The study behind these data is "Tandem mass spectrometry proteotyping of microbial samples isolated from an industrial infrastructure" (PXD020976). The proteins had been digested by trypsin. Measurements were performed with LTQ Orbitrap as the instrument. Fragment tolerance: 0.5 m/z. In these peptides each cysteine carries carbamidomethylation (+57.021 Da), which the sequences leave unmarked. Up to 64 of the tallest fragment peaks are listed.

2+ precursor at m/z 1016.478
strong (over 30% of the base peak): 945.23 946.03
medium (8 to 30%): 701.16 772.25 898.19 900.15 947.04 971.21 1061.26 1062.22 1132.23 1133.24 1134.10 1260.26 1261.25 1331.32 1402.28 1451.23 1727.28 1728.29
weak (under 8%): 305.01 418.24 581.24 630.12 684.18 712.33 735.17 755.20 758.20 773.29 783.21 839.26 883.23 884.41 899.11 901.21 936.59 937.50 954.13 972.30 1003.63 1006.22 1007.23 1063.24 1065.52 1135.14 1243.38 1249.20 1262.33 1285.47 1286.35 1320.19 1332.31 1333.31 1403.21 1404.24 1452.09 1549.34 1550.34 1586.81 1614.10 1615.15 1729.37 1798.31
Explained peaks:
y3 +ASK 305.01
y5 +YI 581.24
y6 +M 712.33
y7 +A 783.21
y8 +D 898.19
y9 +Y 1061.26
y10 +A 1132.23
y11 +Q 1260.26
y12 +A 1331.32
y13 +A 1402.28
y14 +F 1549.34
y15 2+ +Q 839.26
y17 2+ +PD 945.23
b6 630.12
b7 +A 701.16
b8 +A 772.25
b9 +Q 900.15
b10 +A 971.21
b12 +YD 1249.20
b13 +A 1320.19
b14 +M 1451.23
b16 +YI 1727.28
y11-NH3 1243.38
b7-NH3 684.18
b8-NH3 755.20
b9-NH3 883.23
b10-NH3 954.13
b8 isotope 773.29
y8 isotope 899.11
b9 isotope 901.21
b10 isotope 972.30
y9 isotope 1062.22
y10 isotope 1133.24
y11 isotope 1261.25
y12 isotope 1332.31
y13 isotope 1403.21
b14 isotope 1452.09
y14 isotope 1550.34
b16 isotope 1728.29
Interpretation: AAPDQFAAQAYDAMYIASK
Confidence: near certain, 99%
Lower-ranked matches: none
Monoisotopic mass: 2030.9408 Da; Explained intensity: 62%; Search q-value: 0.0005; Observed mass: 2030.941 Da; Order taken from the database: P3-D4, Y15-I16, A17-K19